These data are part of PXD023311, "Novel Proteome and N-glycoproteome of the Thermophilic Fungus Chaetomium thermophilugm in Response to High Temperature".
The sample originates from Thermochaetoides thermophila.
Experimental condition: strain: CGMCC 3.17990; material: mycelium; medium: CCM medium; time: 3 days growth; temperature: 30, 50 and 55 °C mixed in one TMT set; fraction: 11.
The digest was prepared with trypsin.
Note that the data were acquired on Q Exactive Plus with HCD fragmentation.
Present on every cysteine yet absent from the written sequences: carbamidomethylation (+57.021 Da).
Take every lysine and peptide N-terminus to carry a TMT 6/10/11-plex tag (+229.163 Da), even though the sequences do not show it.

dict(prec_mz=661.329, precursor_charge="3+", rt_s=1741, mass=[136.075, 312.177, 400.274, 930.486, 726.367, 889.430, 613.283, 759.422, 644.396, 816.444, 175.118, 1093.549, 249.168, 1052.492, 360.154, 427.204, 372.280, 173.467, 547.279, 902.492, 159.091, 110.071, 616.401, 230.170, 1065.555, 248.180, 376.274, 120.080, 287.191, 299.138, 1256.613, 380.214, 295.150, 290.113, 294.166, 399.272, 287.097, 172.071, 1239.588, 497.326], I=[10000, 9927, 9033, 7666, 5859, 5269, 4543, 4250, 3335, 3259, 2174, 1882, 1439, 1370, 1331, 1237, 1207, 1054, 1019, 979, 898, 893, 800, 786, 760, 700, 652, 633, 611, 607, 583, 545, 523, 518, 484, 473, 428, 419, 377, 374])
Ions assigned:
- 110.071: imm H
- 120.080: imm F
- 136.075: imm Y
- 159.091: imm W
- 172.071: internal GN
- 175.118: y1
- 230.170: whole tag
- 287.097: internal DGN
- 287.191: b1
- 294.166: y2-H2O
- 295.150: y2-NH3
- 312.177: y2
- 360.154: internal PFD
- 372.280: a2
- 400.274: b2
- 427.204: y3
- 497.326: b3
- 613.283: y4
- 616.401: a4
- 644.396: b4
- 726.367: y5
- 759.422: b5
- 816.444: b6
- 889.430: y6
- 902.492: a7
- 930.486: b7
- 1052.492: y7
- 1065.555: a8
- 1093.549: b8
- 1239.588: b9-NH3
- 1256.613: b9
Match: GLPFDGNYYLWDHR (high, 99%)
Modifications: only the fixed ones
Chemical formula: C91[13C]4H129N22[15N]O24
Monoisotopic mass: 1980.9685 Da
Intensity explained: 92%
Source protein: Metalloendopeptidase-like protein (CTHT_0036690, G0S7K9)
Protein's organism: Chaetomium thermophilum
Residues whose order the peaks leave open: none